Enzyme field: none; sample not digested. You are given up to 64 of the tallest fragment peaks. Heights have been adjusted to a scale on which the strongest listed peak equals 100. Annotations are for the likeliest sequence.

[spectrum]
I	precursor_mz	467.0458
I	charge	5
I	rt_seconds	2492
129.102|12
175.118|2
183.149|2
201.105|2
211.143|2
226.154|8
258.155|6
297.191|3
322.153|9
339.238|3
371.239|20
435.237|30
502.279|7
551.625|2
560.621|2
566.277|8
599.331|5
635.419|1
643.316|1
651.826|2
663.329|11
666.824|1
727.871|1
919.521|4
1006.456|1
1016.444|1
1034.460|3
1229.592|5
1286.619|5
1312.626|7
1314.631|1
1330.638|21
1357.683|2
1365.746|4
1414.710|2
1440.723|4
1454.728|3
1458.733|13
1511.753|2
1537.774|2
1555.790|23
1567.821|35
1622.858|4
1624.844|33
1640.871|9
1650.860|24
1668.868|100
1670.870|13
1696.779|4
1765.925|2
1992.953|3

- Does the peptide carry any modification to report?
  Yes, record oxidation on M19.

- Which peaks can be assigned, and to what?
  175.12: y1 +R; 322.15: y2 +M(ox); 435.24: y3 +L; 566.28: y4 +M; 663.33: y5 +P; 1696.78: y14; 1992.95: y17 +PAK; 211.14: b2 +LP; 339.24: b3 +K; 635.42: b6 +PAK; 1365.75: b12; 1567.82: b14 +MA; 1668.87: b15 +T; 1765.93: b16 +P; 258.16: y2-CH4SO; 371.24: y3-CH4SO; 502.28: y4-CH4SO; 599.33: y5-CH4SO; 1650.86: b15-H2O; 183.15: a2; 1640.87: a15; 226.15: internal PK; 297.19: internal KPA

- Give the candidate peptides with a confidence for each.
  LPKPAKPMSQMRMATPMLM(ox)R (very strong)

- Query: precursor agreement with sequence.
  Calculated m/z: 467.0456; error: +0.4 ppm.

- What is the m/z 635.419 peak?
  m/z 635.419 is b6: the first 6 residues (LPKPAK), charge 1+.